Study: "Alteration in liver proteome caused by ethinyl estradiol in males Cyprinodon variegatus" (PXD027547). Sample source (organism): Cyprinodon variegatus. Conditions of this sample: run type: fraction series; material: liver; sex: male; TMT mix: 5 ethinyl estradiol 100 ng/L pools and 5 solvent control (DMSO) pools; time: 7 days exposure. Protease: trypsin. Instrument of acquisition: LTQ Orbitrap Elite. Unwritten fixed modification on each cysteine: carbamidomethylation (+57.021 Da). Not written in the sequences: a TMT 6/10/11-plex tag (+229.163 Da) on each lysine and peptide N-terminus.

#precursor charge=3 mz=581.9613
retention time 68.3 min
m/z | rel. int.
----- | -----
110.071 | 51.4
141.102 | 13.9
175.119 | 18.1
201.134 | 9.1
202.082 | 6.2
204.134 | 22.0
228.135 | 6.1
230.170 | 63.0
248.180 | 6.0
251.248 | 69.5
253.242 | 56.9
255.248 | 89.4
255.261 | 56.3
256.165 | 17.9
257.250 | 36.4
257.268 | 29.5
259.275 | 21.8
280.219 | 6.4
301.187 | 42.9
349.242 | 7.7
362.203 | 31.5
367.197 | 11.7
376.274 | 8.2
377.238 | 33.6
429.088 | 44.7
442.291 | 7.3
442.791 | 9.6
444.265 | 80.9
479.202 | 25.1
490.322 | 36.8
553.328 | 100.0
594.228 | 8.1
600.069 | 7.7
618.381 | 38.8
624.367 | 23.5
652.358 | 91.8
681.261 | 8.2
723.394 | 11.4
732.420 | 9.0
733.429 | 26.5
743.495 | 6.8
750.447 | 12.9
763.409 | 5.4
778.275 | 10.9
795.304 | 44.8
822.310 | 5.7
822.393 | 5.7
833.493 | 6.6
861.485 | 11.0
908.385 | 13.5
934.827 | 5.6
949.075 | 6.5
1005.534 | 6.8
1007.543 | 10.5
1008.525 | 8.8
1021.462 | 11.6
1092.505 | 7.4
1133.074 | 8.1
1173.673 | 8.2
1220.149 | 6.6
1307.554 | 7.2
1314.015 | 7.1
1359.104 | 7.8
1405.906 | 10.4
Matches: {"VDHAALLNSDCSGR": 0.99}
Cleavages seen: 9 of 13; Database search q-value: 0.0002; Precursor neutral mass: 1742.862 Da; Order not shown by the fragments: V1-D2, H3-A4, C11-G13
Ions assigned: 175.12 is y1 +R | 479.20 is y4 +CSG | 594.23 is y5 +D | 681.26 is y6 +S | 795.30 is y7 +N | 908.39 is y8 +L | 1021.46 is y9 +L | 1092.51 is y10 +A | 444.27 is b2 +VD | 652.36 is b4 +HA | 723.39 is b5 +A | 362.20 is b5(2+) | 778.28 is y7-NH3 | 553.33 is a3 | 624.37 is a4 | 256.17 is AAL internal | 110.07 is imm(H) | 230.17 is intact tag